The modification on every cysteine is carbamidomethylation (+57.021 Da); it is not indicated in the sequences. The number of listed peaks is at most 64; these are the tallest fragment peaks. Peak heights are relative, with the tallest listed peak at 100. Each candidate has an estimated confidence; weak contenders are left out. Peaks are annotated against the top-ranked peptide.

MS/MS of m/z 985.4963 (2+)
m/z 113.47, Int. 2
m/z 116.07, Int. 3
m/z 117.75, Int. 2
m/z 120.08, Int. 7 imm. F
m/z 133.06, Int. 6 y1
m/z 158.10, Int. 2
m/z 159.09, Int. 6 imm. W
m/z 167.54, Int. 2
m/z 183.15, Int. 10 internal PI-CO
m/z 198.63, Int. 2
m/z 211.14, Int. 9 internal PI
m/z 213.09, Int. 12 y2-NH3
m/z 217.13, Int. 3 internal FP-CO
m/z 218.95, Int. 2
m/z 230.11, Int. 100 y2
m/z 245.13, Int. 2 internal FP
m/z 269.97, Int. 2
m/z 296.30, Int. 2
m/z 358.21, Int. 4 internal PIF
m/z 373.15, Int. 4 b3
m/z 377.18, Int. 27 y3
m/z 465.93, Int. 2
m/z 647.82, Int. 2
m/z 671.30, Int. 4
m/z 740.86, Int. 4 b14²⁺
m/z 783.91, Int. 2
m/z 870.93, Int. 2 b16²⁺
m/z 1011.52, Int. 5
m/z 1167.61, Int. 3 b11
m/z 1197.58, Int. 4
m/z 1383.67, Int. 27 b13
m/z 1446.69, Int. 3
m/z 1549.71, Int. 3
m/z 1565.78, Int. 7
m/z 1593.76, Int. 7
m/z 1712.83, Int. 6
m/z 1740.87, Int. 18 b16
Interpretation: WADIARPGSVNTDPIFPN (0.90)
Molecular formula: C89H132N24O27
Calculated monoisotopic mass: 1968.9694 Da
Intensity explained: 79%
Bond coverage: 7 of 17
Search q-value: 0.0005
Measured neutral mass: 1968.978 Da
Peptide ends: one end was not made by the enzyme
Order not shown by the fragments: W1-D3, I4-N11, T12-D13

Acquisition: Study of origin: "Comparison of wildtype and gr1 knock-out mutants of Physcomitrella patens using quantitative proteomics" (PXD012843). The sample under study is from Physcomitrium patens. Conditions of this sample: material: protonema; treatment: high light; time: 1 h; mixed genotypes: wild type background (plastid roGFP2 sensor line) and gr1 knockout. Digestion: trypsin. The mass spectrometer used was Q Exactive, with HCD as the fragmentation method.